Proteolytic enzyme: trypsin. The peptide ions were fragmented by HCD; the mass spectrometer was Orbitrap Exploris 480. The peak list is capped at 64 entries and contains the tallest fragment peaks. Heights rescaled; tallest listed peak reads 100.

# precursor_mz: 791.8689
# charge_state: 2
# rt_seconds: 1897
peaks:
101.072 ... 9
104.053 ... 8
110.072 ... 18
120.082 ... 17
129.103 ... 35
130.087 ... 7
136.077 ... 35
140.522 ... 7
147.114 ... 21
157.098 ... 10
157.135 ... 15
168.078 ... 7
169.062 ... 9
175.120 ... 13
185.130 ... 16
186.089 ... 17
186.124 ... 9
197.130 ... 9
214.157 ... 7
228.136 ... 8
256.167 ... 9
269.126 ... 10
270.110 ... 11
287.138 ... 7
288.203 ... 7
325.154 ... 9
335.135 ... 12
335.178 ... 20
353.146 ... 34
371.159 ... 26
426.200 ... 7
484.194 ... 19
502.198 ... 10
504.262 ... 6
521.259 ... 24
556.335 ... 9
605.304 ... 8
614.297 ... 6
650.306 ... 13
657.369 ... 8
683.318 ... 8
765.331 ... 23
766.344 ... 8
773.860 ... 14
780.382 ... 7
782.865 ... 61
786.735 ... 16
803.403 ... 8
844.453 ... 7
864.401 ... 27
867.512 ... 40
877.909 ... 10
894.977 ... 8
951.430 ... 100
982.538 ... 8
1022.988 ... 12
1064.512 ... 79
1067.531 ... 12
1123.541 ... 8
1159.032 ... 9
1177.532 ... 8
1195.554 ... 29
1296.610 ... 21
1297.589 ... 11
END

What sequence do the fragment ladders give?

The precursor has m/z 791.8689 and charge 2+, which gives a neutral mass of 1581.723 Da.

Reading the y ions from the C-terminus, with water plus a proton (19.018) as the start:
y1 147.114: +128.096 = K
y3 335.178: +188.064 = a gap that could be G + M, or S + T
y4 521.259: +186.081 = W
y5 650.306: +129.047 = E
y6 765.331: +115.025 = D
y7 864.401: +99.070 = V
y8 951.430: +87.029 = S
y9 1064.512: +113.082 = L/I
y10 1195.554: +131.042 = M
y11 1296.610: +101.056 = T
How far from the last y ion to MH+? 286.12 = a gap of unknown composition

The b ions, taken from the N-terminus, build up from a proton (1.007):
b2 186.089: +185.082 = a gap that could be A + N, or G + Q
b3 287.138: +101.049 = T

Together the steps give (185.082 Da)TTMLSVDEW(188.064 Da)K, with each open stretch written as its mass. Mass does not tell L from I, so L stands for either.

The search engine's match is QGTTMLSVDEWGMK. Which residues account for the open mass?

185.082 = QG (calculated 185.080)
188.064 = GM (calculated 188.062)
Peptide mass: 1581.717 Da (calculated).

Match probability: 99%
Fragment ions: 147.114 = y1, 335.178 = y3, 521.259 = y4, 650.306 = y5, 765.331 = y6, 864.401 = y7, 951.430 = y8, 1064.512 = y9, 1195.554 = y10, 1296.610 = y11, 186.089 = b2, 287.138 = b3, 129.103 = y1-H2O, 130.087 = y1-NH3, 168.078 = b2-H2O, 169.062 = b2-NH3, 269.126 = b3-H2O, 270.110 = b3-NH3, 371.159 = b4-NH3, 502.198 = b5-NH3, 614.297 = b6-H2O, 101.072 = a1, 782.865 = precursor-H2O^2, 104.053 = M immonium